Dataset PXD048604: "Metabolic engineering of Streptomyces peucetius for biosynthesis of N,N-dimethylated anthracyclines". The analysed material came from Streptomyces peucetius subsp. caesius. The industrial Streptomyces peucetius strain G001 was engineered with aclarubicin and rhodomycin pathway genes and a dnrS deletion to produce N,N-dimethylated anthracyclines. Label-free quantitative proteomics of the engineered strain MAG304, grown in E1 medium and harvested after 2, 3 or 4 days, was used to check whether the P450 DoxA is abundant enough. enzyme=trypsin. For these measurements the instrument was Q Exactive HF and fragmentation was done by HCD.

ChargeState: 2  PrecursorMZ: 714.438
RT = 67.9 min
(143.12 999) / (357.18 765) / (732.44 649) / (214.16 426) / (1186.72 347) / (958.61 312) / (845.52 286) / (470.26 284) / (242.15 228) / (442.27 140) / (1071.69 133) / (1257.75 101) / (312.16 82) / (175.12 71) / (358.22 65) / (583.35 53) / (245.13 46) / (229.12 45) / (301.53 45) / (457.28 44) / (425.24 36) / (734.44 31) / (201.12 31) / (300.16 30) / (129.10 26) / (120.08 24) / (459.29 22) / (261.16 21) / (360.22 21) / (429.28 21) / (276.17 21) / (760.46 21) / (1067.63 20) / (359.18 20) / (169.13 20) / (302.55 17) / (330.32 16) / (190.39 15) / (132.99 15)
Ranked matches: {"[Carbamidomethyl]-LADILIPFLVTR": "85%"}
Modifications: carbamidomethylation on the N-terminus
Elemental formula: C68H114N16O17
Calculated mass: 1426.8548 Da
Share of listed intensity explained: 91%
Protein match: Pup--protein ligase (pafA, A0ABY6I4L8)
Order not shown by the fragments: P7-V10
Peak labels: 175.12 is y1, 276.17 is y2, 732.44 is y6, 845.52 is y7, 958.61 is y8, 1071.69 is y9, 1186.72 is y10, 1257.75 is y11, 242.15 is b2, 357.18 is b3, 470.26 is b4, 583.35 is b5, 143.12 is a1, 214.16 is a2, 442.27 is a4, 201.12 is internal VT, 229.12 is internal DI, 245.13 is internal PF, 300.16 is internal ADI, 457.28 is internal PFLV, 120.08 is immonium F